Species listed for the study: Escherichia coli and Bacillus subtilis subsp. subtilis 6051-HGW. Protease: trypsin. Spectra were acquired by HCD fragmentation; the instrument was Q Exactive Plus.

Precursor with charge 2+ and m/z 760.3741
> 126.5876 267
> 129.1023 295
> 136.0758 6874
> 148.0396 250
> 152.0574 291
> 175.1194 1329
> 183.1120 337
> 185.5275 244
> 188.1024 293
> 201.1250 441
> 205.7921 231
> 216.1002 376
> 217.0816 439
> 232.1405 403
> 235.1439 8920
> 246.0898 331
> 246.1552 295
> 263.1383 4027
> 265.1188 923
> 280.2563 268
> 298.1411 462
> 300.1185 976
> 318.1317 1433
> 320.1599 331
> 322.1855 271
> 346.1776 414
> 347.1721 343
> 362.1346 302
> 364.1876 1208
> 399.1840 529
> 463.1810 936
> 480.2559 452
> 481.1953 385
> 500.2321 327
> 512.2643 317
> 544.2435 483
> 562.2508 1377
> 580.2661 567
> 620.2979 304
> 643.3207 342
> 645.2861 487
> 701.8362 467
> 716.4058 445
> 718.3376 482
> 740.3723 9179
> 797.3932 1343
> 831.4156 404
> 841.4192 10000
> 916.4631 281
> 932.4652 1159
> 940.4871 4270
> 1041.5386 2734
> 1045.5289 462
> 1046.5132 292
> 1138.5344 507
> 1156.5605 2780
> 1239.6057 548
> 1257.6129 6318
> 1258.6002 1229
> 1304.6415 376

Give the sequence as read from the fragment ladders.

The precursor appears at m/z 760.3741 with charge 2+; its neutral mass is 1518.734 Da.

y ions, from the C-terminus, starting at water plus a proton (19.018):
y1 175.1194: +156.1016 = R
y2 322.1855: +147.0661 = F
y4 480.2559: +158.0704 = a gap, perhaps A + S, or G + T
y5 643.3207: +163.0648 = Y
y6 740.3723: +97.0516 = P
y7 841.4192: +101.0469 = T
y8 940.4871: +99.0679 = V
y9 1041.5386: +101.0515 = T
y10 1156.5605: +115.0219 = D
y11 1257.6129: +101.0524 = T
Gap between the last y ion and the whole peptide (MH+): 262.13 = a gap, perhaps V + Y

b ladder as read from the N-terminus, with a proton (1.007) as the base:
b2 263.1383: +262.1310 = a gap, perhaps V + Y
b3 364.1876: +101.0493 = T
b5 580.2661: +216.0785 = a gap, perhaps D + T, or E + S

Partial sequence: <262.1310>TDTVTPY<158.0704>FR.

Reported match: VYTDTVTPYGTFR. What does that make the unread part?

VY weighs 262.132, for the gap of 262.1310.
GT weighs 158.069, for the gap of 158.0704.
Its calculated mass is 1518.735 Da, and the precursor gives 1518.734.

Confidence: 0.99
Matched peaks:
- 136.0758: immonium Y
- 175.1194: y1
- 183.1120: internal-TV-H2O
- 201.1250: internal-TV
- 217.0816: internal-TD
- 235.1439: a2
- 263.1383: b2
- 265.1188: internal-YT
- 300.1185: internal-TDT-H2O
- 318.1317: internal-TDT
- 322.1855: y2
- 346.1776: b3-H2O
- 364.1876: b3
- 480.2559: y4
- 481.1953: internal-YTDT
- 512.2643: y9-H2O++
- 562.2508: b5-H2O
- 580.2661: b5
- 620.2979: y11-H2O++
- 643.3207: y5
- 701.8362: y12-H2O++
- 740.3723: y6
- 841.4192: y7
- 940.4871: y8
- 1041.5386: y9
- 1156.5605: y10
- 1239.6057: y11-H2O
- 1257.6129: y11